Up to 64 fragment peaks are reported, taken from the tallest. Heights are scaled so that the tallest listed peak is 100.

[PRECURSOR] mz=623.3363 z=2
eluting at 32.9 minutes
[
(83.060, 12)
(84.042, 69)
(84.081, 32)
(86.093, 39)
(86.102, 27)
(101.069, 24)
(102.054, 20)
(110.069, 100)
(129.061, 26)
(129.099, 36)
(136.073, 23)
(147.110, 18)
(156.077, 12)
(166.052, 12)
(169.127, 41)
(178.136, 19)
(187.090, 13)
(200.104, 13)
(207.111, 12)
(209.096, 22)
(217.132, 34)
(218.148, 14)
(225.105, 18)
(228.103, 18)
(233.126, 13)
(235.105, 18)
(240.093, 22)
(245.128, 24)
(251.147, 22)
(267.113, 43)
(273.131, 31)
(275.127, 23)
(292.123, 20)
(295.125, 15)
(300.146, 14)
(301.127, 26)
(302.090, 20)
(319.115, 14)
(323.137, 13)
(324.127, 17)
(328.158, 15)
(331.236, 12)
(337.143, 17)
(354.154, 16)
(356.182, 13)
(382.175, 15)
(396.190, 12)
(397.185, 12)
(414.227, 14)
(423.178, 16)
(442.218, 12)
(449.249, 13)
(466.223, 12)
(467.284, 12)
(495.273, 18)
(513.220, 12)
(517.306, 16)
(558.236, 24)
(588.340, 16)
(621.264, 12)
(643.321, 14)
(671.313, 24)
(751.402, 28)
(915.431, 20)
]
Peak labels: immonium E-H2O at 84.042; immonium K-NH3 at 84.081; a1 at 86.093; immonium E at 102.054; immonium H at 110.069; y1-H2O at 129.099; immonium Y at 136.073; y1 at 147.110; a2 at 217.132; y2 at 218.148; b2 at 245.128; int. YAG at 292.123; y3 at 331.236; b6-H2O(2+) at 356.182; a4 at 467.284; b4 at 495.273; y5 at 517.306; y6 at 588.340; y7 at 751.402; b8 at 915.431
Rank 1: LMLHYAGELAK (0.99)
Mods: none; Elemental formula: C57H92N14O15S; Calculated monoisotopic mass: 1244.6587 Da; Explained intensity: 41%; Cleavages seen: 7 of 10; Observed mass: 1244.658 Da; Order not shown by the fragments: L1-M2, L3-H4, G7-E8

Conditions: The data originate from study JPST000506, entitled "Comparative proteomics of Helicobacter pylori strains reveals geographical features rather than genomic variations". The sample: organism: Helicobacter pylori. Proteolysis: trypsin.